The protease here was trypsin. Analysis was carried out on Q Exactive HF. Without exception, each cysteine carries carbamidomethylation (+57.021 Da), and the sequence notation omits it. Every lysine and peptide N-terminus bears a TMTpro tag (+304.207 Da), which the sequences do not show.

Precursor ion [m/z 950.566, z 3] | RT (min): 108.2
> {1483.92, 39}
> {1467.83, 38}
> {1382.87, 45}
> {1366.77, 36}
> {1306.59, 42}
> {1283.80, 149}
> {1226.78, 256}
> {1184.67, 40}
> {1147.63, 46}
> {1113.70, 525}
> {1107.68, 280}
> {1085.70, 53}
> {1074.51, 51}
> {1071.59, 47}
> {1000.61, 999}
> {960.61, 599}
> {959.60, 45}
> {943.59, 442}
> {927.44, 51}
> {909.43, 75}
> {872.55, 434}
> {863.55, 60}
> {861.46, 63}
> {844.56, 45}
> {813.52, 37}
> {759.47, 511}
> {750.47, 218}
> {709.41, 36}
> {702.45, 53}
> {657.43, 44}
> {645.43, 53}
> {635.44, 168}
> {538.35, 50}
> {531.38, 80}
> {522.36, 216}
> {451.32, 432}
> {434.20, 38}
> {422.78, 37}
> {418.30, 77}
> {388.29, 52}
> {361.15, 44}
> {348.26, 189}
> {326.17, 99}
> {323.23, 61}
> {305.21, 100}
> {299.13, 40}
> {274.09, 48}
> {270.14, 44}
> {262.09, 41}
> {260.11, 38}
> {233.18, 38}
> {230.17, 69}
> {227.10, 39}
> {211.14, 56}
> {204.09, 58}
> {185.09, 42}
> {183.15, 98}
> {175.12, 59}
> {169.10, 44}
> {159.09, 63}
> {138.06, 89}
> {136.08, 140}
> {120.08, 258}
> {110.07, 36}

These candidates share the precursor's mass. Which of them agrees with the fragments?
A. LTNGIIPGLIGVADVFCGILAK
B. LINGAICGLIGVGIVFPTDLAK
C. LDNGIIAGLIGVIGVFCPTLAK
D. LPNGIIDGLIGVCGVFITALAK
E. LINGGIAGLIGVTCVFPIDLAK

LINGGIAGLIGVTCVFPIDLAK, choice E. Matches among the b and y ions: 4 for A, 8 for B, 4 for C, 4 for D and 22 for E.

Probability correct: 99%
Ion assignments:
m/z 1000.61: b8
m/z 960.61: y6
m/z 1113.70: b9
m/z 759.47: b5
m/z 943.59: b7
m/z 872.55: b6
m/z 451.32: y1
m/z 1107.68: y7
m/z 120.08: immonium F
m/z 1226.78: b10
m/z 750.47: y4
m/z 522.36: y2
m/z 635.44: y3
m/z 1283.80: b11
m/z 305.21: whole tag
m/z 326.17: int(PID)
m/z 183.15: int(PI-CO)
m/z 531.38: b2
m/z 418.30: b1
m/z 863.55: y5
m/z 211.14: int(PI)
m/z 645.43: b3
m/z 702.45: b4
m/z 1085.70: a9
m/z 1382.87: b12
m/z 844.56: a6
m/z 361.15: int(VTC)
m/z 262.09: int(TC)
m/z 1483.92: b13
m/z 1467.83: y10
m/z 260.11: int(CV)
m/z 1366.77: y9